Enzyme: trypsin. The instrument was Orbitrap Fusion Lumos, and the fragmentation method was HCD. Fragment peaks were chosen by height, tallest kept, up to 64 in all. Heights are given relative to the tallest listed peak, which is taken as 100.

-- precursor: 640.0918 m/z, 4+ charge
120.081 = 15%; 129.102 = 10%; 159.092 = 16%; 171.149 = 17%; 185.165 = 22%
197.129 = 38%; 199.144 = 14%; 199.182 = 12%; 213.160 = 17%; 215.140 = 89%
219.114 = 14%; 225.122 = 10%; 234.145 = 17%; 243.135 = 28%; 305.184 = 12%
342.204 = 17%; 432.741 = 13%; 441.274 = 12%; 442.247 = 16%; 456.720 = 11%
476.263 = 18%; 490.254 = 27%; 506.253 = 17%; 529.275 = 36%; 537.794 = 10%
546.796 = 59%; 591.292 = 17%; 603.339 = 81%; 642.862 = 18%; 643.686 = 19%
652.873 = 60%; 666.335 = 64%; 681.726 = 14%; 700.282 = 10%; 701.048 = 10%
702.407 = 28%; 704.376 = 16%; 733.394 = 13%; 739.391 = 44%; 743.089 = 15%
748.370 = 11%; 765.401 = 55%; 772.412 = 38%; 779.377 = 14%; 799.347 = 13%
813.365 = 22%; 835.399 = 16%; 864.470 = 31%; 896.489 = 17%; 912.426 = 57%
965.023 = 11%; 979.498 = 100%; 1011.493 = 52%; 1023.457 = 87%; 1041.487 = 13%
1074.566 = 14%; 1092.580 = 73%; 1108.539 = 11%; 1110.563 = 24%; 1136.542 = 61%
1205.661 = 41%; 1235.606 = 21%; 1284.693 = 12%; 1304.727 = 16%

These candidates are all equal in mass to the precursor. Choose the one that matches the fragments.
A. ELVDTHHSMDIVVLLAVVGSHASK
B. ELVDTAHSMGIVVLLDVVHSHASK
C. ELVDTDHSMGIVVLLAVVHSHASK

B - ELVDTAHSMGIVVLLDVVHSHASK. The counts of b and y ions that match are 9 for A, 26 for B and 13 for C.

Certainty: near certain
Matched peaks: 234.15 -> y2; 305.18 -> y3; 442.25 -> y4; 529.28 -> y5; 666.34 -> y6; 765.40 -> y7; 864.47 -> y8; 432.74 -> y8++; 979.50 -> y9; 490.25 -> y9++; 1092.58 -> y10; 546.80 -> y10++; 1205.66 -> y11; 603.34 -> y11++; 1304.73 -> y12; 652.87 -> y12++; 702.41 -> y13++; 896.49 -> y17++; 965.02 -> y18++; 643.69 -> y18+++; 701.05 -> y20+++; 739.39 -> y21+++; 772.41 -> y22+++; 243.14 -> b2; 342.20 -> b3; 733.39 -> b14++; 129.10 -> y1-H2O; 1074.57 -> y10-H2O; 537.79 -> y10-H2O++; 225.12 -> b2-H2O; 748.37 -> b7-H2O; 835.40 -> b8-H2O; 1023.46 -> b10-H2O; 1136.54 -> b11-H2O; 1235.61 -> b12-H2O; 215.14 -> a2; 171.15 -> int(VV-CO); 185.17 -> int(LV-CO); 199.14 -> int(VV); 213.16 -> int(LV); 441.27 -> int(VLLD)